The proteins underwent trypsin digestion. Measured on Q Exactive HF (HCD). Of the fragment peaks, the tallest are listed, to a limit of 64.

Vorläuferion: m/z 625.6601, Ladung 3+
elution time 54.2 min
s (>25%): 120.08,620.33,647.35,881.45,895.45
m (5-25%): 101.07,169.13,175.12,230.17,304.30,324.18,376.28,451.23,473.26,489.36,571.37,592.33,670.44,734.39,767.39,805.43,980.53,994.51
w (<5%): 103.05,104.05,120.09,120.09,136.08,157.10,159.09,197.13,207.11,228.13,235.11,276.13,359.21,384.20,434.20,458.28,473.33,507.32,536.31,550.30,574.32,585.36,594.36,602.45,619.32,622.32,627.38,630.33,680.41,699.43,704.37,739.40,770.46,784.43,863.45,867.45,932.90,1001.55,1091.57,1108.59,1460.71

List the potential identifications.
(tmt)-ENFFQVFSPVFER
Posterior probability: 0.99

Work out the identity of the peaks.
mz,ion
101.07,imm(Q)
120.08,imm(F)
169.13,PV-CO internal
175.12,y1
197.13,PV internal
207.11,FS-CO internal
228.13,QV internal
230.17,intact tag
235.11,FS internal
276.13,FQ internal
324.18,y5^2+
359.21,b1
434.20,y3-NH3
451.23,y3
473.26,b2
550.30,y4
592.33,a3
619.32,y10-H2O^2+
620.33,b3
630.33,y5-NH3
647.35,y5
734.39,y6
739.40,a4
767.39,b4
863.45,y7-H2O
881.45,y7
895.45,b5
980.53,y8
994.51,b6
1091.57,y9-NH3
1108.59,y9

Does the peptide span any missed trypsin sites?
No.